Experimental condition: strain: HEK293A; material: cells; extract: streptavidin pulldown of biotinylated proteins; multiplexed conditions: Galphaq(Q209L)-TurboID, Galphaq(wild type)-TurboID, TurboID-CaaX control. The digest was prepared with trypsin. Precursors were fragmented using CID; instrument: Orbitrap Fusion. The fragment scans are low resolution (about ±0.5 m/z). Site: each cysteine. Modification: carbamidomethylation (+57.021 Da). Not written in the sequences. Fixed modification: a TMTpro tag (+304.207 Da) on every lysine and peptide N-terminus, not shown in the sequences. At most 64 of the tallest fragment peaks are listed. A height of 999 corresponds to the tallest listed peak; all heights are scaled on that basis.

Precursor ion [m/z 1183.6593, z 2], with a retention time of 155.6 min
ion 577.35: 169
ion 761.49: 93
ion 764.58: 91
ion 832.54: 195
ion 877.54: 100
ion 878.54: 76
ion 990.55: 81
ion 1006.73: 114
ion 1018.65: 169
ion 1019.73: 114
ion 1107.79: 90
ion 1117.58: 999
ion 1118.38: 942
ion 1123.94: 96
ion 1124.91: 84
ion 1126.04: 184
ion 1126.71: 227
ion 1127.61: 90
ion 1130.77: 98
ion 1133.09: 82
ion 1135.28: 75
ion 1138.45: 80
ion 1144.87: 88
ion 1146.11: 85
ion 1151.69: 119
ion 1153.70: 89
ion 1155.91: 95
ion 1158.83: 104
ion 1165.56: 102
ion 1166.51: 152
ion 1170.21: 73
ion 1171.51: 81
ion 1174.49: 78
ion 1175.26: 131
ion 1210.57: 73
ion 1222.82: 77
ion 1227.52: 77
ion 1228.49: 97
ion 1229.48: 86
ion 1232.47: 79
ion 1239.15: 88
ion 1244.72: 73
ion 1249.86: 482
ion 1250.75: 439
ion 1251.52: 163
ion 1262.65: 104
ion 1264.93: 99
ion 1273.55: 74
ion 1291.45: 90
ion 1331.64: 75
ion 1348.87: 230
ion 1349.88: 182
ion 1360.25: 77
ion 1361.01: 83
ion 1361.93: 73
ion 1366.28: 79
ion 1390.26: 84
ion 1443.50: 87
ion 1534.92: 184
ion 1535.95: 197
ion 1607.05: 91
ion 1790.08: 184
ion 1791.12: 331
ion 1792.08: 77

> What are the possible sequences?
GTNPSAWVGSVEILLSYLR
Confidence: 99%

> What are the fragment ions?
| m/z | ion |
|---|---|
| 764.58 | y6+ |
| 877.54 | y7+ |
| 1006.73 | y8+ |
| 1249.86 | y11+ |
| 1348.87 | y12+ |
| 1534.92 | y13+ |
| 1790.08 | y16+ |
| 577.35 | b3+ |
| 761.49 | b5+ |
| 832.54 | b6+ |
| 1018.65 | b7+ |
| 1117.58 | b8+ |
| 1244.72 | b10-NH3+ |
| 990.55 | a7+ |
| 1019.73 | b7+ 13C |
| 1250.75 | y11+ 13C |
| 1349.88 | y12+ 13C |
| 1535.95 | y13+ 13C |

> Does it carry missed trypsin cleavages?
Missed sites: 0.

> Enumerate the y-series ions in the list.
y6, y7, y8, y11, y12, y13 and y16.

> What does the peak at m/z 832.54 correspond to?
Ion b6+ is the peak at m/z 832.54: the first 6 residues (GTNPSA), charge 1+.

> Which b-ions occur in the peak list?
b3, b5, b6, b7 and b8.